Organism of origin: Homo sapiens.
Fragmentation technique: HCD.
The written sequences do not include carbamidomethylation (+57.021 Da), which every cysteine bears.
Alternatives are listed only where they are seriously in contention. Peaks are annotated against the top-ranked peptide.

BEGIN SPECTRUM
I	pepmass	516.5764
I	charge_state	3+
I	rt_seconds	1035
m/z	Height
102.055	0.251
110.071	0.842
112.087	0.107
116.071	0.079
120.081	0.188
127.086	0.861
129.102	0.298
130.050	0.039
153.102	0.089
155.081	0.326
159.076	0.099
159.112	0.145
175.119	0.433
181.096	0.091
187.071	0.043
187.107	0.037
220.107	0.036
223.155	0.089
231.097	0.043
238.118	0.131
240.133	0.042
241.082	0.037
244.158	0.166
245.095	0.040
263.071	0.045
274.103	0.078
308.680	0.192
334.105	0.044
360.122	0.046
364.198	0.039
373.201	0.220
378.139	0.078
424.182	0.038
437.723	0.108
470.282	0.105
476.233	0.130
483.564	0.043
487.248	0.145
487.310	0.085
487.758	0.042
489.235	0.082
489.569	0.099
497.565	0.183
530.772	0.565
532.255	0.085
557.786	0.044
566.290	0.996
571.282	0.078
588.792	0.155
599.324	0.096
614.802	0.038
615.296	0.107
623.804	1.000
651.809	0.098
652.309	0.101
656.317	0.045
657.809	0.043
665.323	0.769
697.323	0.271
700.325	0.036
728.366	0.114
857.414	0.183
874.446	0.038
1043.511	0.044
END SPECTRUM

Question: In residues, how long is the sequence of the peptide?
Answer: 14 residues in total.

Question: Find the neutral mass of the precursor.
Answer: Using (m/z − 1.00728) × 3, the mass is 1546.707 Da.

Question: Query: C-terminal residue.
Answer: Arginine (R).

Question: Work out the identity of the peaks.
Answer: imm E at 102.055, imm R-NH3 at 112.087, a2 at 127.086, b2 at 155.081, internal AS at 159.076, internal SV-CO at 159.112, y1 at 175.119, internal DA at 187.071, internal SV at 187.107, b3-CH4SO at 238.118, y4++ at 244.158, internal PM(+15.99) at 245.095, internal M(+15.99)D at 263.071, internal DAS at 274.103, y5++ at 308.680, internal M(+15.99)DA at 334.105, internal PM(+15.99)D at 360.122, y6-H2O++ at 364.198, y6++ at 373.201, b5-CH4SO at 424.182, y7++ at 437.723, y4-NH3 at 470.282, y4 at 487.310, y13+++ at 497.565, y9++ at 530.772, y10++ at 566.290, y5-NH3 at 599.324, y11-H2O++ at 614.802, y11-NH3++ at 615.296, y11++ at 623.804, y12-CH4SO++ at 665.323, y12++ at 697.323, y6-NH3 at 728.366, y7-NH3 at 857.414, y9-NH3 at 1043.511

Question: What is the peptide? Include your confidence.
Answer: GPM(+15.99)DASVEEEGVRR - 99%